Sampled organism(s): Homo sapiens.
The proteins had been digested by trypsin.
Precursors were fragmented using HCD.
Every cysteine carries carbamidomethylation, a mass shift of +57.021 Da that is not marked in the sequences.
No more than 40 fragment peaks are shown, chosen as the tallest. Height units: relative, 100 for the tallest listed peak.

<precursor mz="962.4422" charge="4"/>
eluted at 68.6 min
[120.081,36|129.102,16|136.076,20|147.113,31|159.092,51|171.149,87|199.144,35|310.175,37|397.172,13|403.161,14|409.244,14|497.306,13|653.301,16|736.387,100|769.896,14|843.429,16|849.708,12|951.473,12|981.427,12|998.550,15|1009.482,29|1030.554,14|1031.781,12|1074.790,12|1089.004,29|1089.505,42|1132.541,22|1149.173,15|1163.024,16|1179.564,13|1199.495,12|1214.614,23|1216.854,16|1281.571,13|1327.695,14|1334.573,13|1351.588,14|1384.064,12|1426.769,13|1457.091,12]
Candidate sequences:
#1 VVWESLHNVDGDGNFCDSEFHLRPPSDPETVYK at M+1 | 70%
#2 VVWESLHNVDGDGN[+0.9840]FCDSEFHLRPPSDPETVYK | 20%
Protein: Ubiquitin carboxyl-terminal hydrolase MINDY-2 (MINDY2, Q8NBR6)
Taxon: Homo sapiens
Assignments under the best match:
120.081 → F immonium
129.102 → y1-H2O
136.076 → Y immonium
147.113 → y1
159.092 → W immonium
171.149 → a2
199.144 → b2
310.175 → y2
397.172 → internal PPSD
403.161 → internal WES
409.244 → y3
736.387 → y6
769.896 → y13++
843.429 → y14++
951.473 → y16++
1089.004 → y18++
1089.505 → y18++ isotope
1132.541 → y10
1179.564 → b10